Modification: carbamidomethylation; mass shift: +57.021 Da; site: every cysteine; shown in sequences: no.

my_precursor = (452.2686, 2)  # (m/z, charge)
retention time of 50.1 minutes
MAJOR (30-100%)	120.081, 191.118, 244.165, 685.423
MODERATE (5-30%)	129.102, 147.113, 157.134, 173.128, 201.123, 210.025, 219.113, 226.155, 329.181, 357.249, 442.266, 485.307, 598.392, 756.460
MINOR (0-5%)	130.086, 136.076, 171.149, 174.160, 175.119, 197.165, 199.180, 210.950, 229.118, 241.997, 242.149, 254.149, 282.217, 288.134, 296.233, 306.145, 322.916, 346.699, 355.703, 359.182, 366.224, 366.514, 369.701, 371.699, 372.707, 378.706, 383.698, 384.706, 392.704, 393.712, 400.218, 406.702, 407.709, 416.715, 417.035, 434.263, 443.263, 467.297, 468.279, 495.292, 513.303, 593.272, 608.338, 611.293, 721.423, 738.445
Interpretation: FASIQLPK
Confidence: 99%
Next best: -
Modifications: none; Molecular formula: C43H70N10O11; Theoretical neutral mass: 902.5226 Da; Intensity explained: 78%; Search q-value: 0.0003; Source protein: Vacuolar protein sorting-associated protein 68 (CAALFM_C602180WA, A0A1D8PPU3); Taxon: Candida albicans; Residues the ladder does not order: none
Fragment assignments:
120.081 F immonium
129.102 y1-18
130.086 y1-17
147.113 y1
173.128 internal-SI-28
191.118 a2
201.123 internal-SI
219.113 b2
226.155 y2-18
242.149 internal-IQ
244.165 y2
288.134 b3-18
306.145 b3
329.181 internal-SIQ
357.249 y3
400.218 internal-ASIQ
442.266 internal-SIQL
443.263 prec-18^2
467.297 y4-18
468.279 y4-17
485.307 y4
598.392 y5
685.423 y6
738.445 y7-18
756.460 y7

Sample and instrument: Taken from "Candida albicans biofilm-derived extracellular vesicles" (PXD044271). Organism of origin: Candida albicans. Sample conditions: strain: SC5314; material: biofilm-derived extracellular vesicles; medium: RPMI 1640 with HEPES; time: 48 h biofilm growth. Proteolysis was carried out with trypsin. Instrument | Q Exactive HF.